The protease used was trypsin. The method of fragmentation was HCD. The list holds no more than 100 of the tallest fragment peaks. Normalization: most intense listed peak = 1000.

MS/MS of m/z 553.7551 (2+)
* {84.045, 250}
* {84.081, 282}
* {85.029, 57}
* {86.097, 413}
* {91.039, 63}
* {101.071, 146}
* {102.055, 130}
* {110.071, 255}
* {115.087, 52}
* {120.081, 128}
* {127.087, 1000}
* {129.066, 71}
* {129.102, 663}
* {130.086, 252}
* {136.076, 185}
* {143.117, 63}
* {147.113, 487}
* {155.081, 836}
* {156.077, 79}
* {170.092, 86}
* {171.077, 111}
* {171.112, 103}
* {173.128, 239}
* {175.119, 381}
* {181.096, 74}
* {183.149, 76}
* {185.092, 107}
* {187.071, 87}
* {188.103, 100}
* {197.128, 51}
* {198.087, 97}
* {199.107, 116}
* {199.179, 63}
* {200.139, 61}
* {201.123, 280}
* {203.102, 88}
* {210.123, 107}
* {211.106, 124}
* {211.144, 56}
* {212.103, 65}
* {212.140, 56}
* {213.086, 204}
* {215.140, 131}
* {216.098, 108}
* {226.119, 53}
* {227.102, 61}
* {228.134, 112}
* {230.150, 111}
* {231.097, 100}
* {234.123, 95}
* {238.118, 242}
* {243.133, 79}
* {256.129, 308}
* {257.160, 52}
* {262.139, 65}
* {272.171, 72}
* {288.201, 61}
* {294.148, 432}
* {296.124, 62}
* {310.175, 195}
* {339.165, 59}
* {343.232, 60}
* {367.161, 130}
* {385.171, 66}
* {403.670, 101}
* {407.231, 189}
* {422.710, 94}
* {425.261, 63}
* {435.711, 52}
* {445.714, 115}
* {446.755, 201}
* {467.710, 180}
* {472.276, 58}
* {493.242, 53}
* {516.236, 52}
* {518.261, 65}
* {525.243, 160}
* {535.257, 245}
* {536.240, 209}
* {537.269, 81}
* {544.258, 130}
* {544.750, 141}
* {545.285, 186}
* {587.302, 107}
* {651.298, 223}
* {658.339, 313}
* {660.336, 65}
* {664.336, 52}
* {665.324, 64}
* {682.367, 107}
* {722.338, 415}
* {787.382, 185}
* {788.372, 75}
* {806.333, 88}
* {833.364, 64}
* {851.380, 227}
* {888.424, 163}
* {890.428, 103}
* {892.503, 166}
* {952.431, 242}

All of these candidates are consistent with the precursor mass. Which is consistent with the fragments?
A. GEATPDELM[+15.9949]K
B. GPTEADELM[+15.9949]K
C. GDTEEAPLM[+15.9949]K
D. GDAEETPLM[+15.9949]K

B = GPTEADELM[+15.9949]K. Matching b and y ions: 6 for A, 11 for B, 4 for C and 4 for D.

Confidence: almost certain, 99%
Annotation: 147.113 -> y1; 294.148 -> y2; 407.231 -> y3; 651.298 -> y5; 722.338 -> y6; 851.380 -> y7; 952.431 -> y8; 525.243 -> y9++; 155.081 -> b2; 256.129 -> b3; 385.171 -> b4; 129.102 -> y1-H2O; 130.086 -> y1-NH3; 230.150 -> y2-CH4SO; 343.232 -> y3-CH4SO; 472.276 -> y4-CH4SO; 518.261 -> y4-H2O; 587.302 -> y5-CH4SO; 658.339 -> y6-CH4SO; 787.382 -> y7-CH4SO; 833.364 -> y7-H2O; 888.424 -> y8-CH4SO; 467.710 -> y8-H2O++; 493.242 -> y9-CH4SO++; 516.236 -> y9-H2O++; 238.118 -> b3-H2O; 367.161 -> b4-H2O; 127.087 -> a2; 228.134 -> a3; 544.750 -> parent-H2O++; 84.045 -> imm(E-H2O); 84.081 -> imm(K-NH3); 86.097 -> imm(L/I); 102.055 -> imm(E)